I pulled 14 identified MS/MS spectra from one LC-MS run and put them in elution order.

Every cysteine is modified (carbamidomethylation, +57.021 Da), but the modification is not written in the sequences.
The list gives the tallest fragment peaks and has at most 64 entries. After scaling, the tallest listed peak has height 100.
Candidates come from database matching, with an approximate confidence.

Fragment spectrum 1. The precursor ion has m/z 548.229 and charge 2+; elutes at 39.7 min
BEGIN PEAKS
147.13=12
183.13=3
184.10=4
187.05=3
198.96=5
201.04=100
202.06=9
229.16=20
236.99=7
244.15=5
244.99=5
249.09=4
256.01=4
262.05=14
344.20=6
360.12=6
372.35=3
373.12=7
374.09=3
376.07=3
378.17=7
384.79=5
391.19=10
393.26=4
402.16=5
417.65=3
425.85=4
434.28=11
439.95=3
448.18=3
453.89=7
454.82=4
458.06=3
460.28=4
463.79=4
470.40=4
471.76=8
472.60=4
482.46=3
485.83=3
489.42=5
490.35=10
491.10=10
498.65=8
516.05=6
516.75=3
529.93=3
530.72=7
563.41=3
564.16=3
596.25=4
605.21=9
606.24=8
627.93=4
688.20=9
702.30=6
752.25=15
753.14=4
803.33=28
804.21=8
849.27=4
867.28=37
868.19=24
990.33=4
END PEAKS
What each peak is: a2 at 201.04, y7 at 867.28, y7 M+1 at 868.19, b2 at 229.16, y6 at 752.25, y2 at 262.05, y1 at 147.13, y7²⁺ at 434.28, y4 at 490.35, y3 at 391.19, b4 at 491.10, b6-NH3 at 688.20, y5 at 605.21, y3-H2O at 373.12, b3 at 344.20, y2-H2O at 244.15, y6 M+1 at 753.14, y7-H2O at 849.27
Likeliest peptide: DLDM[+15.9949]DVEDK [99%]
Explained intensity: 56%
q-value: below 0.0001
Neutral mass: 1094.443 Da
Order taken from the database: D1-L2

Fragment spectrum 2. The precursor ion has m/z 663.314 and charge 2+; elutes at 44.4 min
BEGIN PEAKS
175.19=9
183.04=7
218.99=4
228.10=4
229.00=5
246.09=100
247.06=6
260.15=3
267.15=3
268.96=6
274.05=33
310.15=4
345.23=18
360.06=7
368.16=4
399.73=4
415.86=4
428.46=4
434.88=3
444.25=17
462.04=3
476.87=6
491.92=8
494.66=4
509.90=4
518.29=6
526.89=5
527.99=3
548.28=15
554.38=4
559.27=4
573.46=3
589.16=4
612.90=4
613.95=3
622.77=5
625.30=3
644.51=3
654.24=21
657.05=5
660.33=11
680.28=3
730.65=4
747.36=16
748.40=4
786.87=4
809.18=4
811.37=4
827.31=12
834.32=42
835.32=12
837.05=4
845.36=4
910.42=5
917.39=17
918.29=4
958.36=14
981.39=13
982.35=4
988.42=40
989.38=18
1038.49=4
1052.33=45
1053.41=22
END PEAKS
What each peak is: a2 at 246.09, b10 or y10 at 1052.33, y8 at 834.32, b2 or y2 at 274.05, p-H2O²⁺ at 654.24, b3 at 345.23, y4 at 444.25, y7 at 747.36, y9 at 981.39, y8 M+1 at 835.32, y6 at 660.33, y1 at 175.19, y7 M+1 at 748.40, y5 at 559.27, y9 M+1 at 982.35
Likeliest peptide: CIAM[+15.9949]SSTDGLVR [99%]
Explained intensity: 52%
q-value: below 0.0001
Neutral mass: 1324.613 Da
Order taken from the database: C1-A3, G9-V11

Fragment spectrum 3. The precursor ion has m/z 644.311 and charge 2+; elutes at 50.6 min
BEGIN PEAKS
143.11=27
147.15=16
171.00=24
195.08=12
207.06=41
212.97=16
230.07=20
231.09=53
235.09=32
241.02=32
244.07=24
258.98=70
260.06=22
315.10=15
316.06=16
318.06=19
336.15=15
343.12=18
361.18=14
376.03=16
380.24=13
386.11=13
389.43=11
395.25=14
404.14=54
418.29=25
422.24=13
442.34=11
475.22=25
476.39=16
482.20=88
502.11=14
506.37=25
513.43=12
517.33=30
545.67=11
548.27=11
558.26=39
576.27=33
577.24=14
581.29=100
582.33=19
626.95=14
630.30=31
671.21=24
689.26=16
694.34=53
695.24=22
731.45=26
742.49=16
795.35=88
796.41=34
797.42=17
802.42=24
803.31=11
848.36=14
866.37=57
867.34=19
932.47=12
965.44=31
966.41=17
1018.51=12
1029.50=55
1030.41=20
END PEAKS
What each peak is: y5 at 581.29, y7 at 795.35, y4 at 482.20, b2 at 258.98, y8 at 866.37, y9 at 1029.50, b3-H2O at 404.14, a2 at 231.09, y6 at 694.34, y7 M+1 at 796.41, b2-H2O at 241.02, b4-H2O at 475.22, y6 M+1 at 695.24, y9 M+1 at 1030.41, y2-H2O at 230.07, y8 M+1 at 867.34, y5 M+1 at 582.33, b6-H2O at 689.26, y1 at 147.15, y3 at 395.25, b3 at 422.24
Likeliest peptide: EEYATLVSM[+15.9949]TK [99%]
Explained intensity: 51%
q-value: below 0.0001
Neutral mass: 1286.607 Da
Order taken from the database: M9-T10

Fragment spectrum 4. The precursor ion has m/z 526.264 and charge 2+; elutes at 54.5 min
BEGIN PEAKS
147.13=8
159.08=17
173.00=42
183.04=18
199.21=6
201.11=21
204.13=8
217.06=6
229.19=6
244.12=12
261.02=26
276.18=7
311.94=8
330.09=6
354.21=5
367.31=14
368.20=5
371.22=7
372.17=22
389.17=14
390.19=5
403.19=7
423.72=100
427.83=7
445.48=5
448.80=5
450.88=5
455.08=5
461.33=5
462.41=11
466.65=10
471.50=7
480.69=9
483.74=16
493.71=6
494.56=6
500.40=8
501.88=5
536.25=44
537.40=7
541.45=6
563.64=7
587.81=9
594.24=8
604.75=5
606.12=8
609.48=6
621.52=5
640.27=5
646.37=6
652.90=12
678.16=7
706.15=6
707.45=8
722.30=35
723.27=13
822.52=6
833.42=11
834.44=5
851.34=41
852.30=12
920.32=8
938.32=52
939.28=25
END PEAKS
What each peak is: y7 at 938.32, y4 at 536.25, a2 at 173.00, y6 at 851.34, y5 at 722.30, y2 at 261.02, y7 M+1 at 939.28, y3-NH3 at 372.17, b2 at 201.11, b2-H2O at 183.04, Imm-W at 159.08, y3 at 389.17, y5 M+1 at 723.27, y2-NH3 at 244.12, y6 M+1 at 852.30, y6-H2O at 833.42, y1 at 147.13, y7-H2O at 920.32, y4 M+1 at 537.40, y3-H2O at 371.22, b3 at 330.09, y6-H2O M+1 at 834.44, y3 M+1 at 390.19
Likeliest peptide: LSEWFQNK [99%]
Explained intensity: 54%
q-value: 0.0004
Neutral mass: 1050.513 Da
Order taken from the database: none

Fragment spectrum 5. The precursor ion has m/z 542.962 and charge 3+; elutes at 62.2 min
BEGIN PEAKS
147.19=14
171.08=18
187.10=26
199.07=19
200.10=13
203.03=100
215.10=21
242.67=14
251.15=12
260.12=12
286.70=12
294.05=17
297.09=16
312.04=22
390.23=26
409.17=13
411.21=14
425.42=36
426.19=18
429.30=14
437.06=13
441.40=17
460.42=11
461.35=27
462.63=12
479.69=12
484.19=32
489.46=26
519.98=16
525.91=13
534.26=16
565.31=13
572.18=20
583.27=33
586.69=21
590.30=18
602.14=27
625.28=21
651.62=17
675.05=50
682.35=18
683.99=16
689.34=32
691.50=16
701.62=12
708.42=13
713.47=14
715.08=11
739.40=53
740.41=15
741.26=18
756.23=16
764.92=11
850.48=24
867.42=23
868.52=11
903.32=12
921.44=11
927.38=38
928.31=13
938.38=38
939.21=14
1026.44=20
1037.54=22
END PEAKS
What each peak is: y7 at 739.40, y13²⁺ at 675.05, y9 at 938.38, b9-H2O at 927.38, y8-H2O²⁺ at 425.42, y5 at 583.27, y4 at 484.19, b6 at 689.34, y8 at 867.42, y10 at 1037.54, b10-H2O at 1026.44, b5-H2O or b11²⁺ at 572.18, y3²⁺ at 199.07, y6 at 682.35, b5 at 590.30, y4²⁺ at 242.67, y9 M+1 at 939.21, y1 at 147.19, b9-H2O M+1 at 928.31, y5-H2O at 565.31, y2 at 260.12, y8 M+1 at 868.52, y9-NH3 at 921.44
Likeliest peptide: M[+15.9949]MPTIVAQGVVSHIK [85%] or MM[+15.9949]PTIVAQGVVSHIK [15%]
Positional isomers that this scan does not fully resolve.
Explained intensity: 42%
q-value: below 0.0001
Neutral mass: 1625.864 Da
Order taken from the database: M1-M2, P3-I5

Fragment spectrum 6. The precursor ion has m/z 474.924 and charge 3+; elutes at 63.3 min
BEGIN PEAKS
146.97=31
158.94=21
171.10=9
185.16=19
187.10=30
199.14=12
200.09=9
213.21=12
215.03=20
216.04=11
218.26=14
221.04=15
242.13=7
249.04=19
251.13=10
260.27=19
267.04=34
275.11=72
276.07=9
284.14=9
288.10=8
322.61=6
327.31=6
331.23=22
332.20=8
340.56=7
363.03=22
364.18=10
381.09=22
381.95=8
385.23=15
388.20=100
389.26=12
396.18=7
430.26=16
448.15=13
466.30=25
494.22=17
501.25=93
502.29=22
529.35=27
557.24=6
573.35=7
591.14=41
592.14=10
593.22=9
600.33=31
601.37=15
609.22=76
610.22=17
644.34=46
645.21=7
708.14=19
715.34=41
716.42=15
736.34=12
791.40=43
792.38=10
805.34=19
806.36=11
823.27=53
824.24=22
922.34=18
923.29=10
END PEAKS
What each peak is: y4 at 388.20, y5 at 501.25, b5 at 609.22, y3 at 275.11, b7 at 823.27, b5-H2O at 591.14, y7 at 715.34, b2 at 267.04, y1 at 146.97, y6 at 600.33, b3 at 381.09, b3-H2O at 363.03, b7 M+1 at 824.24, y5 M+1 at 502.29, b2-H2O at 249.04, b8 at 922.34, b4 at 494.22, b5 M+1 at 610.22, y7 M+1 at 716.42, y6 M+1 at 601.37, y4 M+1 at 389.26, y5²⁺ at 251.13, b8 M+1 at 923.29
Likeliest peptide: EHNLDVDVIIGAK [99%]
Explained intensity: 57%
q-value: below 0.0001
Neutral mass: 1421.750 Da
Order taken from the database: E1-H2, G11-A12

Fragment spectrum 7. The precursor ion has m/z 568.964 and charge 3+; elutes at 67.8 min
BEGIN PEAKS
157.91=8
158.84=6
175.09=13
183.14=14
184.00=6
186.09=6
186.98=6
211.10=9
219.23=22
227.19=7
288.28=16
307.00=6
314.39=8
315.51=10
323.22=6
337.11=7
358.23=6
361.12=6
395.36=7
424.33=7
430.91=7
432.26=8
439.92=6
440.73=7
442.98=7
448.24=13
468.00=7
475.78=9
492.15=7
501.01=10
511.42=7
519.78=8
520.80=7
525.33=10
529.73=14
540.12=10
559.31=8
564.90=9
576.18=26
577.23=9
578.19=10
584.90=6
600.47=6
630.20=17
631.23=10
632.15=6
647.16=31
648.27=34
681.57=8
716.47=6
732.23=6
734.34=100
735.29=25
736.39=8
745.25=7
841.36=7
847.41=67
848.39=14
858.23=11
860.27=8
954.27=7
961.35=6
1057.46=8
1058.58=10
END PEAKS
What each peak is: y6 at 734.34, y7 at 847.41, b6 at 648.27, y5 at 647.16, y4 at 576.18, y6 M+1 at 735.29, b6-H2O or y5-NH3 at 630.20, y2 at 288.28, y7 M+1 at 848.39, b10²⁺ or y9²⁺ at 529.73, y1 at 175.09, y3 at 448.24, b10 at 1058.58, y4 M+1 at 577.23, b4 at 432.26, y4-NH3 at 559.31, y9 at 1057.46, b8-NH3 at 841.36, b7 at 745.25, y7²⁺ at 424.33, b3 at 361.12
Likeliest peptide: FVNASEPIISAQCIR [99%]
Explained intensity: 56%
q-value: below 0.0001
Neutral mass: 1703.870 Da
Order taken from the database: F1-N3, S5-E6

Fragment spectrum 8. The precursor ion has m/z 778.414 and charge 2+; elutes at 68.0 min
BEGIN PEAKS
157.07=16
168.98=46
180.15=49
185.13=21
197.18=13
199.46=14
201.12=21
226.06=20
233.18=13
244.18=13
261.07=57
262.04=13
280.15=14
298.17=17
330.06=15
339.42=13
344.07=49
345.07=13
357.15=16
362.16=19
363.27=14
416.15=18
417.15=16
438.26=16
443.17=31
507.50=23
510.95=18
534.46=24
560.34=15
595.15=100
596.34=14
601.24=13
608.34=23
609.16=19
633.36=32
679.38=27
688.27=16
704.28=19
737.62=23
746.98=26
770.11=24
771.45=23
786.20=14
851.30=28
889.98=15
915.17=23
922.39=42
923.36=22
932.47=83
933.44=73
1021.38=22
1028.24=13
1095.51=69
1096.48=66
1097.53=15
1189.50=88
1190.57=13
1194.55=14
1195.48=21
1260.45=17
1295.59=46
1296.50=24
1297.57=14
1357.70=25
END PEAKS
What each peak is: y8 at 932.47, y9 at 1095.51, b2 at 261.07, b3-H2O at 344.07, y11 at 1295.59, b4-H2O at 443.17, y11 M+1 at 1296.50, y5 at 608.34, y2-NH3 at 201.12, b3 at 362.16, y10 at 1194.55, a2 at 233.18
Likeliest peptide: IM[+15.9949]TVYPQVLYNAK [90%]
Explained intensity: 26%
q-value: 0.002
Neutral mass: 1554.813 Da
Order taken from the database: I1-M2, P6-V8, L9-K13

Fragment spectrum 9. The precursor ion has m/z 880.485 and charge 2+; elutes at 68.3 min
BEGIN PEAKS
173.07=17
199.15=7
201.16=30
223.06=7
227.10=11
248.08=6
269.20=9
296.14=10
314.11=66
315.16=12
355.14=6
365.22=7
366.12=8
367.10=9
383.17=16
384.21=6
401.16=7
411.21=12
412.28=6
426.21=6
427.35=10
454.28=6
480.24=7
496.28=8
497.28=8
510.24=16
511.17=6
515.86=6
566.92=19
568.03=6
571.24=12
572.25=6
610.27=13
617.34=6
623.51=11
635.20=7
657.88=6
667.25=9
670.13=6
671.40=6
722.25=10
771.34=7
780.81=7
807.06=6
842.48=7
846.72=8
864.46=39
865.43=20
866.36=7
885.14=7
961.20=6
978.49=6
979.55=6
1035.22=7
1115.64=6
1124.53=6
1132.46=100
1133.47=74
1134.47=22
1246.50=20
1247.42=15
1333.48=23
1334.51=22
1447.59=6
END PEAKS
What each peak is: y11 at 1132.46, y11 M+1 at 1133.47, b3 at 314.11, y8 at 864.46, b2 at 201.16, y13 at 1333.48, y13 M+1 at 1334.51, y12 at 1246.50, y8 M+1 at 865.43, y11²⁺ at 566.92, a2 at 173.07, y4 at 510.24, y12 M+1 at 1247.42, b6-H2O at 610.27, y3 at 411.21, b4 at 427.35, b3-H2O at 296.14, y13²⁺ at 667.25, b5-H2O at 496.28, y9 at 978.49, y4 M+1 at 511.17, y11-NH3 at 1115.64, y2 at 248.08
Likeliest peptide: SIILSNPGNPTGVVYTK [99%]
Explained intensity: 63%
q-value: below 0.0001
Neutral mass: 1758.955 Da
Order taken from the database: S1-I2, P7-G8, P10-V13, T16-K17

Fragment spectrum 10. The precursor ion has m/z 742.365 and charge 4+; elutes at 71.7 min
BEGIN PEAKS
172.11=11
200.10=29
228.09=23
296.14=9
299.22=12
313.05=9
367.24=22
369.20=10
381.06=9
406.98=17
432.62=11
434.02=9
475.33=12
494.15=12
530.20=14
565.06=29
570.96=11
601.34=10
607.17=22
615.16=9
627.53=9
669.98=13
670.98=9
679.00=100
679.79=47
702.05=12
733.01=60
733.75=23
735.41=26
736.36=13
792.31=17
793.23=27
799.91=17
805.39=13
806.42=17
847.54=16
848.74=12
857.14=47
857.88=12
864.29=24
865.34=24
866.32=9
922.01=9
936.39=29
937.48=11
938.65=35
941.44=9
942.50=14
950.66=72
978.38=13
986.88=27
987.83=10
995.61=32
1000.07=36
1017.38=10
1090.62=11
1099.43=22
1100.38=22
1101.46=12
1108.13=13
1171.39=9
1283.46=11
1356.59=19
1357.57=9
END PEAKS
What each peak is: y11²⁺ at 679.00, y14²⁺ at 857.14, y15²⁺ at 938.65, y16²⁺ at 995.61, y4 at 565.06, y6 at 793.23, y12²⁺ or b6 at 735.41, b7 at 864.29, b5 at 607.17, y11 at 1356.59, y13²⁺ at 792.31, b4 at 494.15, b7²⁺ at 432.62, y8 at 1017.38, y11 M+1 at 1357.57, b3 at 381.06
Likeliest peptide: EHNLLQELNYENIPNQSHLDDRFK [99%]
Explained intensity: 34%
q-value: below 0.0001
Neutral mass: 2965.431 Da
Order taken from the database: E1-N3, Q6-E7, N12-I13, P14-Q16, S17-H18, L19-D20, D21-K24

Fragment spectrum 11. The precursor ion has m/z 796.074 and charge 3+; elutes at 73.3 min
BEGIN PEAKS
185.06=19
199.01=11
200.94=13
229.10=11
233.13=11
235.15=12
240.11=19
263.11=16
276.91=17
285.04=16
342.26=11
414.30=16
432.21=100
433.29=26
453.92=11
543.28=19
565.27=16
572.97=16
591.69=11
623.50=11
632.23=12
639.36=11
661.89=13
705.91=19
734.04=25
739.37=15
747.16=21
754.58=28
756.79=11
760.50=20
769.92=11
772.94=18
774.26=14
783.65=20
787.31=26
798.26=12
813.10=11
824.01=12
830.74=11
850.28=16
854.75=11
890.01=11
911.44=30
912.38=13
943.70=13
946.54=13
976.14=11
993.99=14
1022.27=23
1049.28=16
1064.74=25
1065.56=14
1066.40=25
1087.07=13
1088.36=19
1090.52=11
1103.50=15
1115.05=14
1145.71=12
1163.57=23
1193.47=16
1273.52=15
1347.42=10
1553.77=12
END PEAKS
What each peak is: y4 at 432.21, y17²⁺ at 911.44, y14²⁺ at 754.58, y4 M+1 at 433.29, y13²⁺ at 705.91, b3-H2O at 240.11, b6 at 565.27, y4-H2O at 414.30, y12 at 1273.52, y21²⁺ at 1115.05, y10 at 1145.71, y15²⁺ at 798.26, y16²⁺ at 854.75
Likeliest peptide: GTVSGYNISPHGACVDILIPTSK [90%]
Explained intensity: 29%
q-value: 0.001
Neutral mass: 2385.200 Da
Order taken from the database: G1-T2, V3-Y6, G12-A13, C14-I19, P20-K23

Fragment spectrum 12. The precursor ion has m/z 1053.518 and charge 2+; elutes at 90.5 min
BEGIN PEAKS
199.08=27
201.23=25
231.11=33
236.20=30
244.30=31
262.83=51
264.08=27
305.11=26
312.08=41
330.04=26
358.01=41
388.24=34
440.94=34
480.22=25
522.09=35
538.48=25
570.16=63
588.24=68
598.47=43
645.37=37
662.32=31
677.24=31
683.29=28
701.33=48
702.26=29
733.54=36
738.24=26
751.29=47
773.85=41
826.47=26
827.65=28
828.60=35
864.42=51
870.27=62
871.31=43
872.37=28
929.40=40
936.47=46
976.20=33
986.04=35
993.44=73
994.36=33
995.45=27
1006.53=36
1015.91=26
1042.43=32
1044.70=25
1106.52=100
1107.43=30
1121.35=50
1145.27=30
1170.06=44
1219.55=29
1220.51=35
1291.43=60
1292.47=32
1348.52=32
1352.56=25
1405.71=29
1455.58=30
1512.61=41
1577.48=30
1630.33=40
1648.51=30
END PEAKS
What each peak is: y9 at 1106.52, y8 at 993.44, y7 at 864.42, y6 at 751.29, b3-H2O at 312.08, y3 at 388.24, y8 M+1 at 994.36, y11 at 1348.52, y9 M+1 at 1107.43, y10 at 1219.55, b2-H2O at 199.08, b3 at 330.04, p-H2O²⁺ at 1044.70
Likeliest peptide: ESLEAGGNEIIELTM[+15.9949]DQLK [90%]
Explained intensity: 23%
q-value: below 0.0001
Neutral mass: 2105.021 Da
Order taken from the database: E1-L3, E4-N8, T14-D16, Q17-K19

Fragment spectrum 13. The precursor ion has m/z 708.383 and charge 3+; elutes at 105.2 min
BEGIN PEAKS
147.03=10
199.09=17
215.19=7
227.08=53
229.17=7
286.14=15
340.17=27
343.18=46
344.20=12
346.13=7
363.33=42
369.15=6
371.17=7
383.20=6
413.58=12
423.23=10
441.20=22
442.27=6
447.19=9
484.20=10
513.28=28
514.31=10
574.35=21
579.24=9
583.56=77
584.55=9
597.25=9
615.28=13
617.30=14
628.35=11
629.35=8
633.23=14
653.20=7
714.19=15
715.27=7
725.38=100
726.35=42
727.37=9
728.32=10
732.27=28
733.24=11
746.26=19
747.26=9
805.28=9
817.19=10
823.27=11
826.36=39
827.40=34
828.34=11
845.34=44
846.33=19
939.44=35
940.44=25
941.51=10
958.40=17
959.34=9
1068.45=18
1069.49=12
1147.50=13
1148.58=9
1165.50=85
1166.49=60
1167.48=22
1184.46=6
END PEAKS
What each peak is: y7 at 725.38, y11 at 1165.50, y11²⁺ at 583.56, y11 M+1 at 1166.49, y3 at 343.18, b8 at 845.34, y7²⁺ at 363.33, y7 M+1 at 726.35, y8 at 826.36, y9 at 939.44, y5 at 513.28, y11-H2O²⁺ at 574.35, b7 at 746.26, b8 M+1 at 846.33, y10 at 1068.45, b9 at 958.40, b3 at 286.14, b6 at 615.28, y10 M+1 at 1069.49, y6 at 628.35, y1 at 147.03, b7-H2O at 728.32, y5 M+1 at 514.31, b7 M+1 at 747.26, b6-H2O at 597.25, b9 M+1 at 959.34, a4 at 371.17, b11 at 1184.46
Likeliest peptide: IDGLTDMVIPELTPDGLPVK [99%]
Explained intensity: 62%
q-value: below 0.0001
Neutral mass: 2122.127 Da
Order taken from the database: I1-G3, L4-D6, G16-L17, P18-V19

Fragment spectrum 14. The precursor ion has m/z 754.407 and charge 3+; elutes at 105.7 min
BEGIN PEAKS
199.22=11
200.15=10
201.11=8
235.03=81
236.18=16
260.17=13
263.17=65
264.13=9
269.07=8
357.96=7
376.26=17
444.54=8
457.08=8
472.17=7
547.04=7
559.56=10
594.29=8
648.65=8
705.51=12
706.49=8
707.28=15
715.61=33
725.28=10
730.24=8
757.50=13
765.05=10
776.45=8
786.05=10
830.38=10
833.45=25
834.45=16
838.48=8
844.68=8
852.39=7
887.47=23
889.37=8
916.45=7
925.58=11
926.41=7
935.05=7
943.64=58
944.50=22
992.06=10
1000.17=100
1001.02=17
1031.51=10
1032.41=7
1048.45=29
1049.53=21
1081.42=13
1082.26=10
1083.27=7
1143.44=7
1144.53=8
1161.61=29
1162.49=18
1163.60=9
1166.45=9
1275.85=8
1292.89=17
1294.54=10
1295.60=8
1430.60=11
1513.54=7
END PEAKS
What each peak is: y18²⁺ at 1000.17, a2 at 235.03, b2 at 263.17, y17²⁺ at 943.64, y13²⁺ at 715.61, y10 at 1048.45, y11 at 1161.61, y8 at 833.45, y10 M+1 at 1049.53, y11 M+1 at 1162.49, b3 at 376.26, y8 M+1 at 834.45, y19²⁺ at 1081.42, y2 at 260.17, y6 at 705.51, y14²⁺ at 765.05, y10-NH3 at 1031.51, y7 at 776.45, y10-NH3 M+1 at 1032.41, b15²⁺ at 852.39
Likeliest peptide: VYIIDEVHMLSQGAFNALLK [99%]
Explained intensity: 57%
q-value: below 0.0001
Neutral mass: 2260.199 Da
Order taken from the database: I4-E6, H8-M9, S11-Q12, N16-L18, L19-K20

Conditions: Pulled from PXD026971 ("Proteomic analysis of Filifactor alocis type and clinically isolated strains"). Organism: Filifactor alocis. The sample: material: cells; medium: fastidious anaerobe agar; time: 3 days; extract: tryptic digest (PreOmics iST). The protease used was trypsin. Instrument: Orbitrap Fusion (fragmentation by HCD). Low-resolution MS/MS; allow 0.5 m/z on fragment masses.